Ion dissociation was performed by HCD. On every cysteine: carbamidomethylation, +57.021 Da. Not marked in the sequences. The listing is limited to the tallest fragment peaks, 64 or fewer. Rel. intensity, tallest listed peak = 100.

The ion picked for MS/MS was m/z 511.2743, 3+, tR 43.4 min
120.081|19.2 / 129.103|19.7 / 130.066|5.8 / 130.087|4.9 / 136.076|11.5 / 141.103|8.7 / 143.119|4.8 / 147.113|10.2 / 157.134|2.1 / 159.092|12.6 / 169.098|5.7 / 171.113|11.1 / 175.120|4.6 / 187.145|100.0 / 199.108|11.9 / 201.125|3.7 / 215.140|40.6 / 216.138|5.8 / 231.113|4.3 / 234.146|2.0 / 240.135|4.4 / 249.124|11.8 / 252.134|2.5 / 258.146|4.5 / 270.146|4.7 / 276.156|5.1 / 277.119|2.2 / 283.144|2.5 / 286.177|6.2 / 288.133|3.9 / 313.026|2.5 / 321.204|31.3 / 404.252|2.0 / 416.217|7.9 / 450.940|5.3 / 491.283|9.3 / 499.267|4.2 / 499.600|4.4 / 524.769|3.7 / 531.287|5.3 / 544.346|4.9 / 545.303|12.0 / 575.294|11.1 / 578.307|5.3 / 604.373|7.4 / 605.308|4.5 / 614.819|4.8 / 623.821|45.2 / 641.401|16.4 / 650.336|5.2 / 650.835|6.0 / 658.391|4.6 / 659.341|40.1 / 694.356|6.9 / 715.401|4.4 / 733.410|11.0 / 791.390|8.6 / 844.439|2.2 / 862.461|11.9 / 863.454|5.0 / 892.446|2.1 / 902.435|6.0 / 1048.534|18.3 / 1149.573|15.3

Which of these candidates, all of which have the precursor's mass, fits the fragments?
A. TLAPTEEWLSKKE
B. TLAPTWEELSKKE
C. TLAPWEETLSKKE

Answer: B
Matched b and y ions stand at 12 for A, 14 for B and 10 for C.

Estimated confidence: 0.99
Marked peaks: 276.156 y2; 404.252 y3; 491.283 y4; 604.373 y5; 733.410 y6; 862.461 y7; 1048.534 y8; 524.769 y8++; 1149.573 y9; 575.294 y9++; 623.821 y10++; 416.217 y10+++; 659.341 y11++; 215.140 b2; 286.177 b3; 258.146 y2-H2O; 715.401 y6-H2O; 844.439 y7-H2O; 614.819 y10-H2O++; 650.336 y11-H2O++; 187.145 a2; 141.103 internal-AP-CO; 169.098 internal-AP; 171.113 internal-PT-CO; 199.108 internal-PT; 201.125 internal-LS; 252.134 internal-APT-H2O; 270.146 internal-APT; 288.133 internal-TW; 159.092 imm. W; 650.835 y11-H2O++ isotope